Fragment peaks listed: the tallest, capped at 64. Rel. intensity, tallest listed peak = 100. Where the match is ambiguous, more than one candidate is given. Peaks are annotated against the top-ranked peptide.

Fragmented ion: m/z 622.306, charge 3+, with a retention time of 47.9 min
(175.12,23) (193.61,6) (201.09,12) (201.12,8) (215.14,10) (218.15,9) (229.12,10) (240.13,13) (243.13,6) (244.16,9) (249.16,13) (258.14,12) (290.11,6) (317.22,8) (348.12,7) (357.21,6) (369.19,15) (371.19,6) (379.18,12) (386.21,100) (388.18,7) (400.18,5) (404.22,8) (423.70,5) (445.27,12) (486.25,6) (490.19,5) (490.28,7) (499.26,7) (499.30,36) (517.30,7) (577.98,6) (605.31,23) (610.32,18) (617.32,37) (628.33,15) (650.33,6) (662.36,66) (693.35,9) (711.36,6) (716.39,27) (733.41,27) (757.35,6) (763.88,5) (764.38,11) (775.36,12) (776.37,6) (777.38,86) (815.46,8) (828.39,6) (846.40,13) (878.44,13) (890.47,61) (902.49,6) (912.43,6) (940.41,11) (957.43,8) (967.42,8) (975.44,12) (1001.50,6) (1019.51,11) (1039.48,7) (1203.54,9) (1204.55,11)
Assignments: 175.12: y1; 386.21: y3; 193.61: y3^2; 499.30: y4; 662.36: y5; 777.38: y6; 890.47: y7; 1019.51: y8; 258.14: b2; 357.21: b3; 628.33: b6; 775.36: b7; 388.18: b7^2; 846.40: b8; 423.70: b8^2; 975.44: b9; 1203.54: b11; 369.19: y3-NH3; 1001.50: y8-H2O; 240.13: b2-H2O; 610.32: b6-H2O; 711.36: b7-CH4SO; 757.35: b7-H2O; 379.18: b7-H2O^2; 828.39: b8-H2O; 957.43: b9-H2O; 201.09: int(EA); 201.12: int(VE-CO); 215.14: int(EL-CO); 229.12: int(VE); 243.13: int(EL); 290.11: int(AAM(ox)); 348.12: int(M(ox)AE); 371.19: int(VEAA); 1204.55: b11 M+1
Proposed peptide: EKVEAAM(ox)AELN(deam)YIPNR
Certainty: 99%
Other possibilities: none
PTMs: oxidation on M7 and deamidation on N11
Chemical formula: C80H129N21O28S
Calculated monoisotopic mass: 1863.9037 Da
Intensity explained: 68%
Bonds covered: 11 of 15
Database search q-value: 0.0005
Observed mass: 1863.896 Da
Residues whose order the peaks leave open: E1-K2, E4-A6, P14-N15

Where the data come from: The peptides result from digestion with trypsin. Run on Orbitrap Fusion Lumos, fragmented with HCD.